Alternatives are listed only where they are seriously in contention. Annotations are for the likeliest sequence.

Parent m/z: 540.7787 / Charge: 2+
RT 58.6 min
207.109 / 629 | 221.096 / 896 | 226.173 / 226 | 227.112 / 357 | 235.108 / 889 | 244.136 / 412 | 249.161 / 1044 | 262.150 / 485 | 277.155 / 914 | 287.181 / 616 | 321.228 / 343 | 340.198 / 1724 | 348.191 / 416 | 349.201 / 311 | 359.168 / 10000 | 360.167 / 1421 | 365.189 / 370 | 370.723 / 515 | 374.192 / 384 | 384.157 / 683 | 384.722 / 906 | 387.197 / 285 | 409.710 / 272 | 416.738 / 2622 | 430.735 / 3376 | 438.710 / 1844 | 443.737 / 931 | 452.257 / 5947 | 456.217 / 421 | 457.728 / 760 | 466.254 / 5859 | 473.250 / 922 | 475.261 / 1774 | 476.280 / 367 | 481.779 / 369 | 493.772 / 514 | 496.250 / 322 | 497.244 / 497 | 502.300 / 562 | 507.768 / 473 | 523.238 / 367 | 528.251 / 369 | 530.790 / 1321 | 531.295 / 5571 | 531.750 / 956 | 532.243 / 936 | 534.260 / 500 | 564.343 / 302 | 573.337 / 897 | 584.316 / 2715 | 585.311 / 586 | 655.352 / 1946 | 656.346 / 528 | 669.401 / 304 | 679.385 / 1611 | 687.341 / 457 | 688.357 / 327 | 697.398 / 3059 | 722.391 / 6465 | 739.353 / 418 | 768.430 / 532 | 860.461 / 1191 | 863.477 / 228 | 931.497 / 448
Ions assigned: y2 (221.096), y3 (384.157), y4 (497.244), y6 (722.391), b2 (244.136), b3 (359.168), b4 (456.217), b5 (584.316), b6 (697.398), b6 2+ (349.201), b7 (860.461), b7 2+ (430.735), b8 (931.497), b8 2+ (466.254), b2-NH3 (227.112), b6-H2O (679.385), b6-H2O 2+ (340.198), a6 (669.401), int(YA) (235.108), int(LY-CO) (249.161), int(LY) (277.155), int(LYA) (348.191), int(PKLY) (502.300), int(PKLYA) (573.337)
Best hit: SRDPKLYAM
Confidence: 0.99
Mods: none
Elemental formula: C47H77N13O14S
Theoretical neutral mass: 1079.5434 Da
Matched intensity: 54%
Species: Homo sapiens
Observed mass: 1079.543 Da

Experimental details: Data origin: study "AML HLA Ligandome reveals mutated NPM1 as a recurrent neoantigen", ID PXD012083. The sample was prepared from Homo sapiens. Experimental condition: material: peripheral blood mononuclear cells; clinical group: acute myeloid leukemia; extract: HLA-bound peptides (immunoprecipitation). No protease was added before measurement. How were the ions fragmented? By CID.